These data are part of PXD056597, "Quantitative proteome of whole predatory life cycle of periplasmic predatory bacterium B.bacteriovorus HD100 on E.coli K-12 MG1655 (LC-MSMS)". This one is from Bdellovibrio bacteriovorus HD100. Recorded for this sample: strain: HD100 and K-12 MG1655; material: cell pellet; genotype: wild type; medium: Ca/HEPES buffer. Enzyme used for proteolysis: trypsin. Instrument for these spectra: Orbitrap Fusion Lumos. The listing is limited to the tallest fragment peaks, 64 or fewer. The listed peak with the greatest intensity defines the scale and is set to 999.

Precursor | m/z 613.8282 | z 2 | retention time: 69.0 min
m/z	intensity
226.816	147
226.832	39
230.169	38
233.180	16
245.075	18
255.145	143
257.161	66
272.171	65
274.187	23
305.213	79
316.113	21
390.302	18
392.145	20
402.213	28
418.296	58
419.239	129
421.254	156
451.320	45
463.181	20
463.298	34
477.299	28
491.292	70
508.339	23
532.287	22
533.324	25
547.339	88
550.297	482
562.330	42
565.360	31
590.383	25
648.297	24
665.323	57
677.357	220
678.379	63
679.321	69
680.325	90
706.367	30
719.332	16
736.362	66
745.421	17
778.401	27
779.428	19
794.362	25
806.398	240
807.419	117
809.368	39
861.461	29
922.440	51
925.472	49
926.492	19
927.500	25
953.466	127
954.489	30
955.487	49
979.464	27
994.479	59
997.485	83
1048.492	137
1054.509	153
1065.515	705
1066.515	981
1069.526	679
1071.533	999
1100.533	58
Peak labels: 274.187 y2 +VR; 421.254 y3 +F; 550.297 y4 +E; 665.323 y5 +D; 736.362 y6 +A; 491.292 b1 +(tmtpro)-W; 562.330 b2 +A; 677.357 b3 +D; 806.398 b4 +E; 953.466 b5 +F; 257.161 y2-NH3; 532.287 y4-H2O; 648.297 y5-NH3; 719.332 y6-NH3; 463.298 a1; 778.401 a4; 925.472 a5; 316.113 ADE internal; 392.145 DEF internal; 463.181 ADEF internal; 305.213 whole tag
Shortlist: {"(tmtpro)-WADEFVR": "99%"}
Molecular formula: C51[13C]7H84N12[15N]2O15; Calculated mass: 1225.6416 Da; Precursor error: +0.2 ppm; Matched intensity: 25%; Measured neutral mass: 1225.642 Da; Residues whose order the peaks leave open: V6-R7